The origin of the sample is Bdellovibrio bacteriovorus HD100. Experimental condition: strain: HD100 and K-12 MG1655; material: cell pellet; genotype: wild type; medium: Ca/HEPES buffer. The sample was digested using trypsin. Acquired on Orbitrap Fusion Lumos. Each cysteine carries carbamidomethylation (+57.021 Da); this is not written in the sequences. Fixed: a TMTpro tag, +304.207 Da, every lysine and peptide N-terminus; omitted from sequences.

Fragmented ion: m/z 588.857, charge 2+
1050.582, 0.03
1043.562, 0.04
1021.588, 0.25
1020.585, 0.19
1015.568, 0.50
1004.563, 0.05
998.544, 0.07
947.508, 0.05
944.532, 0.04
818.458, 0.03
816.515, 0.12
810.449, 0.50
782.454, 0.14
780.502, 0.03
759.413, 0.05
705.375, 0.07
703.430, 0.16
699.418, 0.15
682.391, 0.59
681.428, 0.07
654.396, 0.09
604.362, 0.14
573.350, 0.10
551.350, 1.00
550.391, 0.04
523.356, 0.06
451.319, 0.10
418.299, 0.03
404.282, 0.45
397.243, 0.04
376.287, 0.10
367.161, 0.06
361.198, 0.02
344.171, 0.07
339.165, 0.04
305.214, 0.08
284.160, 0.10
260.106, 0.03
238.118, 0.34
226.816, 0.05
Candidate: LGEVLWR (strong, 90%)
Elemental formula: C49[13C]7H90N12[15N]2O13; Theoretical neutral mass: 1175.6987 Da; Intensity explained: 13%; Bonds covered: 4 of 6; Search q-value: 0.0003; Source protein: Protease heat shock protein (htpx, Q6MJH9); Measured neutral mass: 1175.699 Da; Residues the ladder does not order: G2-E3, W6-R7
What each peak is:
mz,ion
305.214,whole tag
344.171,y2-NH3+
361.198,y2+
418.299,b1+
573.350,y4+
604.362,b3+
703.430,b4+
759.413,y6+
816.515,b5+